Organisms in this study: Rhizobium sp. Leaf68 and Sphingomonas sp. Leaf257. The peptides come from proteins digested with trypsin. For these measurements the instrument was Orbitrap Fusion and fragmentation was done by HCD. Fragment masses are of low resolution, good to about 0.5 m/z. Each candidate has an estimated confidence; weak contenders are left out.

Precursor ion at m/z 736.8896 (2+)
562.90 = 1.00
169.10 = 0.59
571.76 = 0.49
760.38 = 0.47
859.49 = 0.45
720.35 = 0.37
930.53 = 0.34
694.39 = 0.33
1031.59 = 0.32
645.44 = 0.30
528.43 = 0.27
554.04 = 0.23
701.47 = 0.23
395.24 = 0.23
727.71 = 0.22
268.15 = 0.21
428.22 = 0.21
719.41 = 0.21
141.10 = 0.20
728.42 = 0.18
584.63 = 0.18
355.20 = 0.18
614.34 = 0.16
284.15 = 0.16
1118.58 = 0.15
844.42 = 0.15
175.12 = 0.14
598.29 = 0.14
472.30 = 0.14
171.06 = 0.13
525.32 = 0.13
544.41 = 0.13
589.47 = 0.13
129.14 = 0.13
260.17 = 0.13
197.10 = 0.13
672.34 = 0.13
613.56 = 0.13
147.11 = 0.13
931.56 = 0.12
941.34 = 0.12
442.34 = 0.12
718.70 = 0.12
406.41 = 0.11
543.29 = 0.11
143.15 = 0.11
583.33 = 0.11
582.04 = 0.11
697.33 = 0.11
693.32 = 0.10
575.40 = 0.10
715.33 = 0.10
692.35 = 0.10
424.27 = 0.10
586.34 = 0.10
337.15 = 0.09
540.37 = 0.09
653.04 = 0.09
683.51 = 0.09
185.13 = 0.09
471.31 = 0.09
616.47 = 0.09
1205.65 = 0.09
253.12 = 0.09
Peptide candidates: {"APVSSTAVDTNGVVR": 0.99}
PTMs: none
Theoretical neutral mass: 1471.7631 Da
Mass error: +1.1 ppm
Bonds covered: 11 of 14
From protein: TonB-dependent receptor (HKX05_19900, A0A7Y7QYJ5)
Observed mass: 1471.765 Da
Residues the ladder does not order: N11-V14
Marked peaks: {"a2": 141.10, "b2": 169.10, "y1": 175.12, "b3": 268.15, "b4-18": 337.15, "b4": 355.20, "b5-18": 424.27, "b5": 442.34, "b6-18": 525.32, "b6": 543.29, "y5": 544.41, "a7": 586.34, "b7": 614.34, "y6": 645.44, "y13^2": 653.04, "y14^2": 701.47, "y7": 760.38, "y8": 859.49, "y9": 930.53, "y9 iso1": 931.56, "y10": 1031.59, "y11": 1118.58, "y12": 1205.65}